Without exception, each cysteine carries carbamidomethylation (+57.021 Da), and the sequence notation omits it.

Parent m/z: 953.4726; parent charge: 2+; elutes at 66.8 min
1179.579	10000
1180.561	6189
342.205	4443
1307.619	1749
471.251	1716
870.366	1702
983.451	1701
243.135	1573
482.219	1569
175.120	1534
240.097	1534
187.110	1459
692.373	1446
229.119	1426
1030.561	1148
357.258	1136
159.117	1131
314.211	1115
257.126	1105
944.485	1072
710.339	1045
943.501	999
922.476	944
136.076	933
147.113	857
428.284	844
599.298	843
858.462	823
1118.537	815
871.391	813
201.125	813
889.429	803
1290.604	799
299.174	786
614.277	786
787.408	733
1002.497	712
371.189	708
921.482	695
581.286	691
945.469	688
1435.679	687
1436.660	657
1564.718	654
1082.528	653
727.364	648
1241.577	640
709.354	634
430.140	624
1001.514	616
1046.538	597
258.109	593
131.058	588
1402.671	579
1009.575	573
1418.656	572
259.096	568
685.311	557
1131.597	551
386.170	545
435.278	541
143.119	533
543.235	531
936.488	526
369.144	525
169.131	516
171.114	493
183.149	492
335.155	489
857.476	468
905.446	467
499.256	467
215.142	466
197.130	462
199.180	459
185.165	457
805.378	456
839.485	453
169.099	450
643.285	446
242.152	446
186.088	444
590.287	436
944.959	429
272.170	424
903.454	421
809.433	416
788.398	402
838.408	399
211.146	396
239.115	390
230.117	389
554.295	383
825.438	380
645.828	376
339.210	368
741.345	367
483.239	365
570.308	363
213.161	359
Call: [Formyl]-TVIEQQPVLCEVFCR [90%]
PTMs: formylation on the N-terminus
Elemental formula: C82H132N22O26S2
Theoretical neutral mass: 1904.9125 Da
Order taken from the database: T1-V2
Peak labels: 175.120: y1; 201.125: a2; 229.119: b2; 314.211: a3; 335.155: y2; 342.205: b3; 386.170: EQQ internal; 471.251: b4; 482.219: y3; 499.256: IEQQ internal; 581.286: y4; 590.287: y9++; 599.298: b5; 709.354: b6-H2O; 710.339: y5; 727.364: b6; 870.366: y6; 944.959: p-NH3++; 945.469: p-NH3++ 13C; 983.451: y7; 1082.528: y8; 1179.579: y9; 1290.604: y10-NH3; 1307.619: y10; 1418.656: y11-NH3; 1435.679: y11; 1564.718: y12

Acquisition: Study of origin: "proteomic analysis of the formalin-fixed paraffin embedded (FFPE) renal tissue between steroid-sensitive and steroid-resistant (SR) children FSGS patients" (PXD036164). Organism: Homo sapiens. The sample: material: kidney biopsy, formalin-fixed paraffin-embedded; clinical group: focal segmental glomerulosclerosis (children). For digestion, trypsin was used. Instrument used: Q Exactive HF. Fragmentation used: HCD.